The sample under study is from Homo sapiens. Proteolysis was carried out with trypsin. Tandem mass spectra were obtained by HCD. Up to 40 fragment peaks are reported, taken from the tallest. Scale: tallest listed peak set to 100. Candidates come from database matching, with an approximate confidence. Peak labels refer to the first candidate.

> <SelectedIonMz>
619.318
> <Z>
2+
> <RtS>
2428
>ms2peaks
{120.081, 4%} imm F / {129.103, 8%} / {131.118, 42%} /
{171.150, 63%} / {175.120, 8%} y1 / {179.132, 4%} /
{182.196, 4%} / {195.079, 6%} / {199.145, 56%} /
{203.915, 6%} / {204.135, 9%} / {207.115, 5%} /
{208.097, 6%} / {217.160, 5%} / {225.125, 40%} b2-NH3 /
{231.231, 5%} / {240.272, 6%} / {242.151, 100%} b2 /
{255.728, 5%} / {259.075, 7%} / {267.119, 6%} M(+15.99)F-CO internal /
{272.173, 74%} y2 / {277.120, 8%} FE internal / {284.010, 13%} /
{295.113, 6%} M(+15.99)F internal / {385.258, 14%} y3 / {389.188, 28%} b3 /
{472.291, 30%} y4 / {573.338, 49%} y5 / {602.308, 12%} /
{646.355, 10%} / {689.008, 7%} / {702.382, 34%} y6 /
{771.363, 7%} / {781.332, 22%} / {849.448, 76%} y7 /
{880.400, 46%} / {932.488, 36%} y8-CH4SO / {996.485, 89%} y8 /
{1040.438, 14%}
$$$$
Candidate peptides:
  LQM(+15.99)FETSLPR (confidence 99%)
Formula: C54H88N14O17S; Protein match: Ral GTPase-activating protein subunit alpha-2 (RALGAPA2, Q2PPJ7); Protein positions: 1218-1227; Residues whose order the peaks leave open: L1-Q2